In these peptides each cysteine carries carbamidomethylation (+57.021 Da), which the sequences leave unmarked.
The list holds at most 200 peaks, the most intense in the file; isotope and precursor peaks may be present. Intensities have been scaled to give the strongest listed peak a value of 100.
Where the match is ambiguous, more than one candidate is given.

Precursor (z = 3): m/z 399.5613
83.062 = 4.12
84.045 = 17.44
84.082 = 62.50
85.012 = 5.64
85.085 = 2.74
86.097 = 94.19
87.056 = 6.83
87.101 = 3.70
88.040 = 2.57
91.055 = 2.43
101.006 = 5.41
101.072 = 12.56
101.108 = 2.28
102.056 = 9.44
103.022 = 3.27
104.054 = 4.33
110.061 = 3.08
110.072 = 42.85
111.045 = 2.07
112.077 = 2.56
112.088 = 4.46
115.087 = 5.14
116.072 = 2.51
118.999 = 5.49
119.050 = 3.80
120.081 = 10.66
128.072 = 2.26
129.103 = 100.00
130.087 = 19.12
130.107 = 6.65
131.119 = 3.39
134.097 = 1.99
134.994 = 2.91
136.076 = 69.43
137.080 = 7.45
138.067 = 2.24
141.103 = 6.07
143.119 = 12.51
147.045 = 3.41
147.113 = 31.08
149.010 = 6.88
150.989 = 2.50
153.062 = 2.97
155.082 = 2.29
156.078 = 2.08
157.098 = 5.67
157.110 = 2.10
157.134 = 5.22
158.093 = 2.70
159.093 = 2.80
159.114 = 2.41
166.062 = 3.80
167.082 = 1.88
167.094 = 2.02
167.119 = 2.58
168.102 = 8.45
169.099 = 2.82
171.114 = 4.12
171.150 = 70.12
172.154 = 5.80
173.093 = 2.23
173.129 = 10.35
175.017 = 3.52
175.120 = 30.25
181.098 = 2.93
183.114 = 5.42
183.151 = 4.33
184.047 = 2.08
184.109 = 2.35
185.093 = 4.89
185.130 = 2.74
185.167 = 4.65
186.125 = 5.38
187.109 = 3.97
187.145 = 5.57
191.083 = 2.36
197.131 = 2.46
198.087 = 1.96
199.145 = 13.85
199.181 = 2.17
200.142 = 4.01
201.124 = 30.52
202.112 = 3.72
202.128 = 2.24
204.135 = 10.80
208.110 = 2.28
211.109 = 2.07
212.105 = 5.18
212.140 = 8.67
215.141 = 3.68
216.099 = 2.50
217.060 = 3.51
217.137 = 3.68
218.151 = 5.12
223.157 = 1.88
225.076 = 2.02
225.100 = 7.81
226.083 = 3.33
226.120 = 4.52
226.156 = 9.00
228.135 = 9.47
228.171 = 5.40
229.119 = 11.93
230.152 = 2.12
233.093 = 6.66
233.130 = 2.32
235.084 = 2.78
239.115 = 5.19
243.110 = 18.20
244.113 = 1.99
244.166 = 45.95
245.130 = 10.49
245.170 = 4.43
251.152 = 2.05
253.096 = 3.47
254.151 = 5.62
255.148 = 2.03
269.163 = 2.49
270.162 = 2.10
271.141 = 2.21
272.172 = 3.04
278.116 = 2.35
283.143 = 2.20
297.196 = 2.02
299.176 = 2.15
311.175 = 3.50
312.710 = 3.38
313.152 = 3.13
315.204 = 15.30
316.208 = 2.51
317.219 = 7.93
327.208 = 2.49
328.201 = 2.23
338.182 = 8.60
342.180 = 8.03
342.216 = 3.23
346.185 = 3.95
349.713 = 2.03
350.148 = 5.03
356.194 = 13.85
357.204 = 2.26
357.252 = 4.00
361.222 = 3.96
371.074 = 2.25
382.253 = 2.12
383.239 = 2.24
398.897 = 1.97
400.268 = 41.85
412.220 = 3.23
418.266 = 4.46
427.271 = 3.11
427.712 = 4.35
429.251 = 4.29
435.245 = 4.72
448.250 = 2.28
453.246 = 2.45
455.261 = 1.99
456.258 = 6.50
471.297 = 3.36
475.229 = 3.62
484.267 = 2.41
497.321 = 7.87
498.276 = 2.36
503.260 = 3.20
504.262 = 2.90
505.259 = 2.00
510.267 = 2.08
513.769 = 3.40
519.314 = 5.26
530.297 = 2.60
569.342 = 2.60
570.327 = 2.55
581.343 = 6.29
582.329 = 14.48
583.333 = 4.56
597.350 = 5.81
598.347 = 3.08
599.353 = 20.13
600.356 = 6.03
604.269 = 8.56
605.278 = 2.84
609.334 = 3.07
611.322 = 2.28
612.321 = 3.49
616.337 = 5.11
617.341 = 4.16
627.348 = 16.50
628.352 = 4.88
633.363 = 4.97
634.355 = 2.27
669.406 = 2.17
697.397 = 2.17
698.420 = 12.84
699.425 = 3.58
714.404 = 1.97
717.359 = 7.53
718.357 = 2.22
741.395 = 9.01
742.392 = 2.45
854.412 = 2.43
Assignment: VEVKNPTNPAK
Assignment confidence: strong
Modifications: none
Formula: C52H89N15O17
Monoisotopic mass: 1195.6561 Da
Mass error: +5.0 ppm
Share of listed intensity explained: 25%
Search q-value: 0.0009
Source protein: Large ribosomal subunit protein uL6 (rplF, Q1Q161)
Fragment assignments: 147.113 [y1] | 218.151 [y2] | 315.204 [y3] | 429.251 [y4] | 530.297 [y5] | 627.348 [y6] | 741.395 [y7] | 435.245 [y8^2] | 229.119 [b2] | 570.327 [b5] | 129.103 [y1-H2O] | 130.087 [y1-NH3] | 200.142 [y2-H2O] | 412.220 [y4-NH3] | 609.334 [y6-H2O] | 211.109 [b2-H2O] | 201.124 [a2] | 84.045 [immonium E-H2O] | 84.082 [immonium K-NH3] | 87.056 [immonium N] | 101.108 [immonium K] | 102.056 [immonium E] | 85.085 [immonium K-NH3+i] | 130.107 [y1-H2O+i] | 202.128 [a2+i] | 316.208 [y3+i] | 628.352 [y6+i] | 742.392 [y7+i]
Likely also present: VVQNIPK/2 at m/z 399.25, with 199.145 [b2] | 244.166 [y2] | 357.252 [y3] | 471.297 [y4] | 599.353 [y5] | 698.420 [y6]

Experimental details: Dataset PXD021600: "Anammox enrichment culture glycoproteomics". The study's record names Candidatus Kuenenia stuttgartensis and Candidatus Brocadia sapporoensis. Sample details: material: enrichment culture biomass. Protease for the digest: trypsin. Fragmentation by HCD; spectra measured on Q Exactive.